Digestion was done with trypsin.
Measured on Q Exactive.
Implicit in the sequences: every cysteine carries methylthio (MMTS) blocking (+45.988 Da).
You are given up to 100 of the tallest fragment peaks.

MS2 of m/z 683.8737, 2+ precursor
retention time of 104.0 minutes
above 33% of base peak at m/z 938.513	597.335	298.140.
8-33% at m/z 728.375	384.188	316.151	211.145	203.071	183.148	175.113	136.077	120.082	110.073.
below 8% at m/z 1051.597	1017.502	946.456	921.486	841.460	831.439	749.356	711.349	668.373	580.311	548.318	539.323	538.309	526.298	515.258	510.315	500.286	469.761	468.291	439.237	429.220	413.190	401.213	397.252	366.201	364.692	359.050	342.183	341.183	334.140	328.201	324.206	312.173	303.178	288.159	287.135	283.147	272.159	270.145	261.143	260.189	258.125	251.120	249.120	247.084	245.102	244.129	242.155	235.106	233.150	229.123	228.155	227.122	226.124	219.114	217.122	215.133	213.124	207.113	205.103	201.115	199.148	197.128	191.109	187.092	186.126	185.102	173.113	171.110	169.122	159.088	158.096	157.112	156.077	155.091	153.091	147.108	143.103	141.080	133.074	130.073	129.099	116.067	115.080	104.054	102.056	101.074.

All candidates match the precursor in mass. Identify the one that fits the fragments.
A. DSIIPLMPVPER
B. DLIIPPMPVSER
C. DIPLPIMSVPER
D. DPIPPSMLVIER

A
b and y ion matches: 10 for A, 1 for B, 4 for C and 0 for D.

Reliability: 99%
Fragment assignments: [(102.056, "imm(E)"), (104.054, "imm(M)"), (183.148, "internal IP-CO"), (197.128, "internal PV"), (211.145, "internal IP"), (287.135, "y2-NH3"), (288.159, "a3"), (298.140, "b3-H2O"), (316.151, "b3"), (342.183, "internal PLM"), (364.692, "y6 2+"), (384.188, "y3-NH3"), (401.213, "y3"), (439.237, "internal PLMP"), (469.761, "y8 2+"), (500.286, "y4"), (538.309, "internal PLMPV"), (580.311, "y5-NH3"), (597.335, "y5"), (711.349, "y6-NH3"), (728.375, "y6"), (841.460, "y7"), (921.486, "y8-NH3"), (938.513, "y8"), (1051.597, "y9")]